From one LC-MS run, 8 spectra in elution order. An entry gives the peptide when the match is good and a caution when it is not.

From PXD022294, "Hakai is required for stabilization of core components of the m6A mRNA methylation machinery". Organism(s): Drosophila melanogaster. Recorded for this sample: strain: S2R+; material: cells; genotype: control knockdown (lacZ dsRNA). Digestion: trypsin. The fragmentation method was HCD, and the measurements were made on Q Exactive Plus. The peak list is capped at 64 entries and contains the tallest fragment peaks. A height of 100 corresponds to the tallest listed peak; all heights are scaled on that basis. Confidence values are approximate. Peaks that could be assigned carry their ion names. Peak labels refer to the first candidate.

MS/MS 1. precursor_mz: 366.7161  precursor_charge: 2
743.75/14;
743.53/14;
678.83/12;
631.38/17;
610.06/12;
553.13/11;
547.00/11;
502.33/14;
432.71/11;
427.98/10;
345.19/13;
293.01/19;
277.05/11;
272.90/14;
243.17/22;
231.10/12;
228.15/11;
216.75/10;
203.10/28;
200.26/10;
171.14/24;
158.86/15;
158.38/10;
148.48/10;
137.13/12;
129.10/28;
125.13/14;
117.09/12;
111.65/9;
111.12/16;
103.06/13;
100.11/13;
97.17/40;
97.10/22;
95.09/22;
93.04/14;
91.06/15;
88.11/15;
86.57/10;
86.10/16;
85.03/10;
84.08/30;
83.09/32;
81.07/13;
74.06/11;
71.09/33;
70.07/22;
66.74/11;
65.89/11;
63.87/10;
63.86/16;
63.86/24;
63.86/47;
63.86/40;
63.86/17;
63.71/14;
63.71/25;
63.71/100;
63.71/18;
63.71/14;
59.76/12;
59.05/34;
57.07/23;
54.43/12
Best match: no confident match

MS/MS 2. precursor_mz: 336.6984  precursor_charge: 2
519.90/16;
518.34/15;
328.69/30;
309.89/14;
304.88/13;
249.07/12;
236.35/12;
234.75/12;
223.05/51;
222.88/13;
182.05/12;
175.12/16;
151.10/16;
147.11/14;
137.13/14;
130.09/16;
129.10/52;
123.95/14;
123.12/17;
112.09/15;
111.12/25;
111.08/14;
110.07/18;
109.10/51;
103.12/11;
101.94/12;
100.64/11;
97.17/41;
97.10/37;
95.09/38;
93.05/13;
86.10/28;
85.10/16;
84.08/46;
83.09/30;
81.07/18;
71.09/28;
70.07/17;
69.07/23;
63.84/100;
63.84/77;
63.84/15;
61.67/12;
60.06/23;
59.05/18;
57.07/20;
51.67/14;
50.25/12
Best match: no reliable match

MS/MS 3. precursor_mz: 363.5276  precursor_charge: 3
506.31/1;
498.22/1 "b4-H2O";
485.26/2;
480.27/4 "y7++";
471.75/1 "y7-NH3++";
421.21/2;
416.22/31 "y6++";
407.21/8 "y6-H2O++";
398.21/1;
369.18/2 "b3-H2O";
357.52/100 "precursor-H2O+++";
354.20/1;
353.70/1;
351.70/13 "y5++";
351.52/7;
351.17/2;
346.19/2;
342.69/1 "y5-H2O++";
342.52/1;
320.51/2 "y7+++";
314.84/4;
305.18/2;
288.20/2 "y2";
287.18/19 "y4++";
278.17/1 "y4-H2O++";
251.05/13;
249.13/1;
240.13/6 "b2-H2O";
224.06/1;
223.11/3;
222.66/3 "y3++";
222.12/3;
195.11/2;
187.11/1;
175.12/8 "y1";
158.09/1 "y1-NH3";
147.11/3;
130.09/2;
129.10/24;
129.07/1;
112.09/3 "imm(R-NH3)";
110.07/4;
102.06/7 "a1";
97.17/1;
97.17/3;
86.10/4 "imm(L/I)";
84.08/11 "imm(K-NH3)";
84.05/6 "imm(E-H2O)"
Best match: EKEEERLR
Est. probability: 99%
PTMs: none

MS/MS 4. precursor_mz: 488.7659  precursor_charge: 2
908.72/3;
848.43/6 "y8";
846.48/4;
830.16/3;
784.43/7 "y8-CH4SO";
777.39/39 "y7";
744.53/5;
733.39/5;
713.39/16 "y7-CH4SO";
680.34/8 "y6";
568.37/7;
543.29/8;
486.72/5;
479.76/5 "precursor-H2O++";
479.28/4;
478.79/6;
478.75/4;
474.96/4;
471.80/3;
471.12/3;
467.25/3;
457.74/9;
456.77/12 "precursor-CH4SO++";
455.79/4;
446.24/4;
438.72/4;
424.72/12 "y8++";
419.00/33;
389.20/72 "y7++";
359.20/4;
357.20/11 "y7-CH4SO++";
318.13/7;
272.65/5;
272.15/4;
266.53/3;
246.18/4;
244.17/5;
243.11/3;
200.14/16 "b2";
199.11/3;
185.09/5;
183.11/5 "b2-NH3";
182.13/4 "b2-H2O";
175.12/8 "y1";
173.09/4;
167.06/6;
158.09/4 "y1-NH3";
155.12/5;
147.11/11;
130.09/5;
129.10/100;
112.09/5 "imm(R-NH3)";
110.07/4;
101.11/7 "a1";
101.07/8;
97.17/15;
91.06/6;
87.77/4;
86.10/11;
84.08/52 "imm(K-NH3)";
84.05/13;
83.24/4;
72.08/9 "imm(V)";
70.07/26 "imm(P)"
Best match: KAPTAM(+15.99)VSR
Est. probability: 65%

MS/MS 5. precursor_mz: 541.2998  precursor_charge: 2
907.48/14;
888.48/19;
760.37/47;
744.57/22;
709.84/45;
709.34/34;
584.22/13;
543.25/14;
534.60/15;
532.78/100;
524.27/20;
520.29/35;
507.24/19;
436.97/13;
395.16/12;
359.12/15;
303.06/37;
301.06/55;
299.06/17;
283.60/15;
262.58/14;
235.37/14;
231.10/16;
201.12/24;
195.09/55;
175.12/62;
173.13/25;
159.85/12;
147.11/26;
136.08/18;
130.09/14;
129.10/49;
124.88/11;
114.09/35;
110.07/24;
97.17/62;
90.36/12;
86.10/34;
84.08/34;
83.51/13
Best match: not identified

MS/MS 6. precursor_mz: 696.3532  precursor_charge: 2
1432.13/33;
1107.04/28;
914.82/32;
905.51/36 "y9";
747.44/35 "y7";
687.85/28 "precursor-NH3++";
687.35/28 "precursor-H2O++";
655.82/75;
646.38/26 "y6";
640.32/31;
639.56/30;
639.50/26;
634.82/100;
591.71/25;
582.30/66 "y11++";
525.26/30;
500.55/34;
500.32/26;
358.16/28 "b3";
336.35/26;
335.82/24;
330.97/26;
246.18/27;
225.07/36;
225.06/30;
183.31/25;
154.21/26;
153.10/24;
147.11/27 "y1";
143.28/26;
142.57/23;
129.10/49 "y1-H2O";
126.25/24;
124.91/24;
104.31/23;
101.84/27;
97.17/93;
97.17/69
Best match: IDEESATKATAQK
Est. probability: 90%
PTMs: none

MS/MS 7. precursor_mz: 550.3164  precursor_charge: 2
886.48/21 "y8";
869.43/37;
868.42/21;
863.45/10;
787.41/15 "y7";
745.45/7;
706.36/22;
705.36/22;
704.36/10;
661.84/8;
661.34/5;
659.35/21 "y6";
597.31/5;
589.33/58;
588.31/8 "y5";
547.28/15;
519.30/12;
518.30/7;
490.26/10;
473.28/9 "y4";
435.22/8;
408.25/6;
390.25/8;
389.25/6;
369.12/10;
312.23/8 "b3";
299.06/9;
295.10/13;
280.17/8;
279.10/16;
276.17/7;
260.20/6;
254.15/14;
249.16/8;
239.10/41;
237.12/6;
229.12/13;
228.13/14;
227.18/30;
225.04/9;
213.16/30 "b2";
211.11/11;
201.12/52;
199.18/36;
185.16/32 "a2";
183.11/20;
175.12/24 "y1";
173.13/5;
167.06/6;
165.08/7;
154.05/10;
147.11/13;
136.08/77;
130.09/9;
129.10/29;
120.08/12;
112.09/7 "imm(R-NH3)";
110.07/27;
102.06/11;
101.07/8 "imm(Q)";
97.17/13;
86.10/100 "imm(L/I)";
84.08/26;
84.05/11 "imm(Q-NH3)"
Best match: VIVQADGQLR selected as M+1
Est. probability: 80%

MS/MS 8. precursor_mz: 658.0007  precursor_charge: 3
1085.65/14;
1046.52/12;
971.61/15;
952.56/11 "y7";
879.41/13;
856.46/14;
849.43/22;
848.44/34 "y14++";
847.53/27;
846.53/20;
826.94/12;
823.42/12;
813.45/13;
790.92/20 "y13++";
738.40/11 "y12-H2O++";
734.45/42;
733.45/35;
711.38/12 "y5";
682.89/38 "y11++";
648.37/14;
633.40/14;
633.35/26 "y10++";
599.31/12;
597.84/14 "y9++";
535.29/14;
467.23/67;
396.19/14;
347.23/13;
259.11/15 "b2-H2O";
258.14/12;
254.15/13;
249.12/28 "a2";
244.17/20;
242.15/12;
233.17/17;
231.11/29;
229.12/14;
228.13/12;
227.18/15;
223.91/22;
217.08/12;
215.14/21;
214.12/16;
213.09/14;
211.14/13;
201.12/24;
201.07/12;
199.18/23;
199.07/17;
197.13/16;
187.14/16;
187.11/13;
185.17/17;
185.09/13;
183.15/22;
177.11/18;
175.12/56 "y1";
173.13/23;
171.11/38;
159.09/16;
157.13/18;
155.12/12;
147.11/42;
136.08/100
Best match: EFDSEVANQLKLEFFR
Est. probability: 95%
PTMs: none